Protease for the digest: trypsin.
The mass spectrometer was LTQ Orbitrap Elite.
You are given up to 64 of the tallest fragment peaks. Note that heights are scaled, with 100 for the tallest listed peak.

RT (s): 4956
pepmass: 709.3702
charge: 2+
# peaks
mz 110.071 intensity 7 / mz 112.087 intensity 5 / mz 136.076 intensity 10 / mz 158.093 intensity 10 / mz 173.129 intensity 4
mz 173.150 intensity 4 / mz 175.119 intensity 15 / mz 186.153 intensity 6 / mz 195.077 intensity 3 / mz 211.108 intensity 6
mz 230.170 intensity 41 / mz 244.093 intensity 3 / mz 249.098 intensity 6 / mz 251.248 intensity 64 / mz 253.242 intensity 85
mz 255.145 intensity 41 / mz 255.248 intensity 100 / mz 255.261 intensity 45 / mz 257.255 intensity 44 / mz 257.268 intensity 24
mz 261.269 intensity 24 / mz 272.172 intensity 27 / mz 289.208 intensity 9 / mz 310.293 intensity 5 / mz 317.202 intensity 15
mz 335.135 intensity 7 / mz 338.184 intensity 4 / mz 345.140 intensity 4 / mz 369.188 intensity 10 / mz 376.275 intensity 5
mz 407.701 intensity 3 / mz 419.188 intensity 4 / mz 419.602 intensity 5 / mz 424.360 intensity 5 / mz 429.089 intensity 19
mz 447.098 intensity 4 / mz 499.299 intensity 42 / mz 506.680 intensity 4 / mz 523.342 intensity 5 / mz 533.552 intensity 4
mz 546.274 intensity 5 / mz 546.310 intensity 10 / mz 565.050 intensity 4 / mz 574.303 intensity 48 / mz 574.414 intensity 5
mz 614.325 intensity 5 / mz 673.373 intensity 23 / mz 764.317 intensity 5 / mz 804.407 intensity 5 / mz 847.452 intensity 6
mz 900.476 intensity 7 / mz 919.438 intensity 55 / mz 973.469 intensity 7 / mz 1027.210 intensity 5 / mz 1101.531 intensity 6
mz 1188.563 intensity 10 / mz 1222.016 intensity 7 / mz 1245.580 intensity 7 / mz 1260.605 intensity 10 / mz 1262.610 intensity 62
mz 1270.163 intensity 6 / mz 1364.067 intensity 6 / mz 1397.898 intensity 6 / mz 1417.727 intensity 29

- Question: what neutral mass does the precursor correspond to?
  The calculation (m/z − 1.00728) × 2 returns 1416.726 Da.

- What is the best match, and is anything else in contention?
    (+229.16)-SQEVMDINPR 0.99

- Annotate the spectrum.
  y1 = 175.119, y2 = 272.172, y4 = 499.299, y5 = 614.325, y8 = 973.469, y9 = 1101.531, b1 = 317.202, b3 = 574.303, b4 = 673.373, b5 = 804.407, b6 = 919.438, y1-NH3 = 158.093, y2-NH3 = 255.145, y3-NH3 = 369.188, a1 = 289.208, a3 = 546.310, precursor = 1417.727, imm R-NH3 = 112.087, tag ion = 230.170